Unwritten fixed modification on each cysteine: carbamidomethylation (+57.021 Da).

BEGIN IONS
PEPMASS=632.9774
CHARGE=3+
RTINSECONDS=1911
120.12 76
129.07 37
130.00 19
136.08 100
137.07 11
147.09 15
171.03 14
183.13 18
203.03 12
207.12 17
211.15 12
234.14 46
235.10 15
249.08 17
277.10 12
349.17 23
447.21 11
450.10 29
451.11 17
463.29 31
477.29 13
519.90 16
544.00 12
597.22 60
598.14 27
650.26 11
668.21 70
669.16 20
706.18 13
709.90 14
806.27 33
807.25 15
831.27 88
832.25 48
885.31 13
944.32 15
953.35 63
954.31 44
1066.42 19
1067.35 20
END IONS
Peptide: VGDKWYGFIYAFTDSK 99%
Chemical formula: C92H125N19O25; Precursor mass error: +0.5 ppm; Bonds covered: 9 of 15; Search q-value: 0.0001; Species: Drosophila melanogaster; Precursor neutral mass: 1895.910 Da
Peak annotations:
147.09  y1
234.14  y2
349.17  y3
450.10  y4
597.22  y5
668.21  y6
831.27  y7
944.32  y8
806.27  b7
953.35  b8
477.29  b8 2+
1066.42  b9
129.07  a2 or y1-H2O
120.12  F immonium
136.08  Y immonium
598.14  y5 M+1
669.16  y6 M+1
807.25  b7 M+1
954.31  b8 M+1

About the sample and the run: Species listed for the study: Drosophila melanogaster and Homo sapiens. Sample details: strain: S2. Enzyme used for proteolysis: trypsin. Acquired on Orbitrap Fusion. Fragment m/z values are accurate only to about 0.5.